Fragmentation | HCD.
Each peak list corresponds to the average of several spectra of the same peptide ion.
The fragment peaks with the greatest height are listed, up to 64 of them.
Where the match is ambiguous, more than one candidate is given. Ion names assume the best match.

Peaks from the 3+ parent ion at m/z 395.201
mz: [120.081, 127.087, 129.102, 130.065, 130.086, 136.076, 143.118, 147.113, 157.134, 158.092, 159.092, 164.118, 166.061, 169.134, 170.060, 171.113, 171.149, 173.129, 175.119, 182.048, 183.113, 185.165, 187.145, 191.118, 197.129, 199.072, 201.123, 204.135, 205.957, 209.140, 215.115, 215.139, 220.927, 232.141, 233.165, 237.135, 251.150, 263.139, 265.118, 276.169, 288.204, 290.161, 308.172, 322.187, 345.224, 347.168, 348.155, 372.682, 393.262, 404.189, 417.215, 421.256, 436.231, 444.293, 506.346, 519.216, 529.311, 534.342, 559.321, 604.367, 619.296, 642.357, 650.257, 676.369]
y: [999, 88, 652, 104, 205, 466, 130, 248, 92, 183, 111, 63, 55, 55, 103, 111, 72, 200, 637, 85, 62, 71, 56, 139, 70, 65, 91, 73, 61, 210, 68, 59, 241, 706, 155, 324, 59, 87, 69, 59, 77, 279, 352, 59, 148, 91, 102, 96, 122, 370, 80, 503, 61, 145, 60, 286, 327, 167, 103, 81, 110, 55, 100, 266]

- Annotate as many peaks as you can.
  - 158.09: y1-NH3
- 175.12: y1
- 209.14: a2
- 215.12: y2-NH3
- 232.14: y2
- 237.14: b2
- 290.16: b3-H2O
- 308.17: b3
- 347.17: y3
- 393.26: a4
- 404.19: y4
- 421.26: b4
- 506.35: a5
- 519.22: y5
- 534.34: b5
- 650.26: y6

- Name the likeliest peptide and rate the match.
  - HVAIIMDGN(+0.98)GR, probability 0.99

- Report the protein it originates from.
  Ditrans,polycis-undecaprenyl-diphosphate synthase ((2E,6E)-farnesyl-diphosphate specific) (ispU, P60472), residues 20 to 30.